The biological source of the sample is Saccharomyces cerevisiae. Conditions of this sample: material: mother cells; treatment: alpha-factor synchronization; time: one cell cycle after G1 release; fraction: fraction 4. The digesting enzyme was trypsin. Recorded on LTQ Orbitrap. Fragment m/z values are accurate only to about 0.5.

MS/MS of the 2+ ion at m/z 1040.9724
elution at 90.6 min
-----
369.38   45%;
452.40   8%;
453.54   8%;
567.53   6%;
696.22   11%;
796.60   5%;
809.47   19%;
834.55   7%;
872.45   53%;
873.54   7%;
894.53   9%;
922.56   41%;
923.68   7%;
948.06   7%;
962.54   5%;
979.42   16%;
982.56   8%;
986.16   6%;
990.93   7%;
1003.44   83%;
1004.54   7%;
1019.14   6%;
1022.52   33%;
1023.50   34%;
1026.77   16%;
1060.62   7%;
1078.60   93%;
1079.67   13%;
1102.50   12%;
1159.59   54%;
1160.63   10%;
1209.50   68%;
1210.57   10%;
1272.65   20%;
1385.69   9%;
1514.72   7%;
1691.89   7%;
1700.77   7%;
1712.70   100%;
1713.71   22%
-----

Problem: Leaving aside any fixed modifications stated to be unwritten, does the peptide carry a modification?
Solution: Yes. On the peptide: carbamidomethylation on C13.

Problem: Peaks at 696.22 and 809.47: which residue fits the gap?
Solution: Measured gap 113.25 versus residue mass 113.08: a match to leucine or isoleucine (L/I).

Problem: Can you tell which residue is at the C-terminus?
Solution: The residue is arginine (R).

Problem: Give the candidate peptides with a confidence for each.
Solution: GEGHWEILGVMPC[+57.0215]MDPPR (99%)

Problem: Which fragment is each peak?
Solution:
1712.70  b15+
1078.60  b10+
1003.44  y8+
1209.50  b11+
1159.59  y10+
872.45  y7+
369.38  y3+
922.56  b8+
1713.71  b15+ iso1
1272.65  y11+
809.47  b7+
979.42  b9+
1079.67  b10+ iso1
1102.50  y9+
696.22  b6+
1210.57  b11+ iso1
1160.63  y10+ iso1
894.53  a8+
1385.69  y12+
1060.62  b10-H2O+
948.06  y16++
1700.77  y14+
1004.54  y8+ iso1
923.68  b8+ iso1
1514.72  y13+
873.54  y7+ iso1
962.54  b9-NH3+

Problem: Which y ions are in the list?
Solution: y3, y7, y8, y9, y10, y11, y12, y13, y14 and y16.

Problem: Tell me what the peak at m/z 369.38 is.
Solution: You are looking at y3+ at m/z 369.38, which corresponds to the last 3 residues (PPR), charge 1+.